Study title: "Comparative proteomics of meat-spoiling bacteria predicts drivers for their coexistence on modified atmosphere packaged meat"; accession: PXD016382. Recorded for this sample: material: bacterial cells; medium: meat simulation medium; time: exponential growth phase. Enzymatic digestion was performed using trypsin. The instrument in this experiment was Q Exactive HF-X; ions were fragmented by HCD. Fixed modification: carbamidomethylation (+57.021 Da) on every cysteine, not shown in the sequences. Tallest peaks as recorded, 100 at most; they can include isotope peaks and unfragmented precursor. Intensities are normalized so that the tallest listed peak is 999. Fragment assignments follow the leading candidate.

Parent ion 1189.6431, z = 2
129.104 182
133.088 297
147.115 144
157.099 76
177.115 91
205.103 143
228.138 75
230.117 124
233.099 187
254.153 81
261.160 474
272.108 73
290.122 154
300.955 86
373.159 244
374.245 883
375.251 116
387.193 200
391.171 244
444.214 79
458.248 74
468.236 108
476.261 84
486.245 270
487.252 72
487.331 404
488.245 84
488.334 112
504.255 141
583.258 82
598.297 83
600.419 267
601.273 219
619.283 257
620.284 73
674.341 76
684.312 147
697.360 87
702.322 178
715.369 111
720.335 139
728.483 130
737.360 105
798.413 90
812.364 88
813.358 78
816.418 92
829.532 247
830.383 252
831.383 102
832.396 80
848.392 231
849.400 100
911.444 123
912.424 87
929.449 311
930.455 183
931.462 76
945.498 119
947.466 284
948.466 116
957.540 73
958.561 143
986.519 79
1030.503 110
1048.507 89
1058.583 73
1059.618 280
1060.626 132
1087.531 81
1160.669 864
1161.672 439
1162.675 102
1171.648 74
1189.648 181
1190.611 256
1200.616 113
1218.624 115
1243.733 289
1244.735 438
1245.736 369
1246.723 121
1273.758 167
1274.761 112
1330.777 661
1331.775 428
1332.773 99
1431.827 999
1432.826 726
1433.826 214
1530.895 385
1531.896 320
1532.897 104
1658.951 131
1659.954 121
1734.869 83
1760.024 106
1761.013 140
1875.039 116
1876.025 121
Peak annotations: 147.115 -> y1 +K, 261.160 -> y2 +N, 374.245 -> y3 +L, 487.331 -> y4 +I, 600.419 -> y5 +L, 728.483 -> y6 +Q, 829.532 -> y7 +T, 958.561 -> y8 +E, 1059.618 -> y9 +T, 1160.669 -> y10 +T, 1273.758 -> y11 +I, 1330.777 -> y12 +G, 1431.827 -> y13 +T, 1530.895 -> y14 +V, 1658.951 -> y15 +Q, 1760.024 -> y16 +T, 1875.039 -> y17 +D, 233.099 -> b2 +TM, 290.122 -> b3 +G, 391.171 -> b4 +T, 504.255 -> b5 +L, 619.283 -> b6 +D, 720.335 -> b7 +T, 848.392 -> b8 +Q, 947.466 -> b9 +V, 1048.507 -> b10 +T, 1218.624 -> b12 +GI, 129.104 -> y1-H2O, 272.108 -> b3-H2O, 373.159 -> b4-H2O, 486.245 -> b5-H2O, 601.273 -> b6-H2O, 702.322 -> b7-H2O, 830.383 -> b8-H2O, 929.449 -> b9-H2O, 1030.503 -> b10-H2O, 1087.531 -> b11-H2O, 1200.616 -> b12-H2O, 205.103 -> a2, 476.261 -> a5, 1189.648 -> precursor++, 228.138 -> int. QV, 230.117 -> int. TQ, 387.193 -> int. GTLD, 444.214 -> int. DTQV, 375.251 -> y3 iso1, 487.252 -> b5-H2O iso1, 488.334 -> y4 iso1, 620.284 -> b6 iso1, 831.383 -> b8-H2O iso1, 849.400 -> b8 iso1, 930.455 -> b9-H2O iso1, 931.462 -> b9-H2O iso2, 948.466 -> b9 iso1, 1060.626 -> y9 iso1, 1161.672 -> y10 iso1, 1162.675 -> y10 iso2, 1274.761 -> y11 iso1, 1331.775 -> y12 iso1, 1332.773 -> y12 iso2, 1432.826 -> y13 iso1, 1433.826 -> y13 iso2, 1531.896 -> y14 iso1, 1532.897 -> y14 iso2, 1659.954 -> y15 iso1, 1761.013 -> y16 iso1
Best hit: TMGTLDTQVTGITTETQLILNK 0.99
PTMs: none
Calculated monoisotopic mass: 2377.2410 Da
Explained intensity: 78%
Source protein: DUF948 domain-containing protein (BTBSAS_200006, A0A1D2JX49)
Location: 40-61
Taxon: Brochothrix thermosphacta
Observed mass: 2377.272 Da